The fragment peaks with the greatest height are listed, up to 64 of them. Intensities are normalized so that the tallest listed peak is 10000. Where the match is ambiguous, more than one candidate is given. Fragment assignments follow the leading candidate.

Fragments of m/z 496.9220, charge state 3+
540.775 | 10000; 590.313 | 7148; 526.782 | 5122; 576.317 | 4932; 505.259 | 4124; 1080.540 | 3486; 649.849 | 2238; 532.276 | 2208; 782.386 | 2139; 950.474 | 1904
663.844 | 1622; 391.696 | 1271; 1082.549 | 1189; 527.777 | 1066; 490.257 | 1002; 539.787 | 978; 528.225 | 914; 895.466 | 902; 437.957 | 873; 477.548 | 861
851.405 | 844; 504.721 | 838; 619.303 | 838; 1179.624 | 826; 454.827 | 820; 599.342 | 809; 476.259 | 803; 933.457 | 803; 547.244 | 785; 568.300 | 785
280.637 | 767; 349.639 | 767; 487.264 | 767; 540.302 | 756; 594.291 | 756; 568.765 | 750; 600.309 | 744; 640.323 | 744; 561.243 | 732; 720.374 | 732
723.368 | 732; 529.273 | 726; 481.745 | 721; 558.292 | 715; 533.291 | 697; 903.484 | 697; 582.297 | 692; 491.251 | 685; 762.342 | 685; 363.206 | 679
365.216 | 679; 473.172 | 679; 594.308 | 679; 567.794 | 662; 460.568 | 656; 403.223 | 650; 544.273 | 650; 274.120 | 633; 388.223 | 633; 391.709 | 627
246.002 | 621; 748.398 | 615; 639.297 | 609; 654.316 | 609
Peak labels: 391.696 b_7(2+), 491.251 precursor-17(3+), 505.259 b_10(2+), 540.775 b_11(2+), 558.292 b_5, 590.313 b_12(2+), 594.291 y_7, 663.844 b_13(2+), 782.386 b_7, 895.466 b_8, 1080.540 b_11, 1179.624 b_12
Rank 1: TKEQASHLGGAVFSG
Conf.: almost certain, 99%
Other contenders: none
Modified residues: none; Formula: C64H101N19O22; Mass error: +4.9 ppm; Share of listed intensity explained: 39%; Bonds covered: 7 of 14; From protein: Beta-synuclein (SNCB, Q16143); Precursor neutral mass: 1487.744 Da; Termini: one end was not made by the enzyme; Residues whose order the peaks leave open: T1-A5, S6-H7, S14-G15

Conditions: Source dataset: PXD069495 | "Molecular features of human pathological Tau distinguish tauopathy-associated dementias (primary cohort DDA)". Taxon: Homo sapiens. The sample: material: cerebral cortex; clinical group: Alzheimer disease; extract: sarkosyl-insoluble fraction. Proteins were digested with trypsin. Acquisition instrument: timsTOF Pro.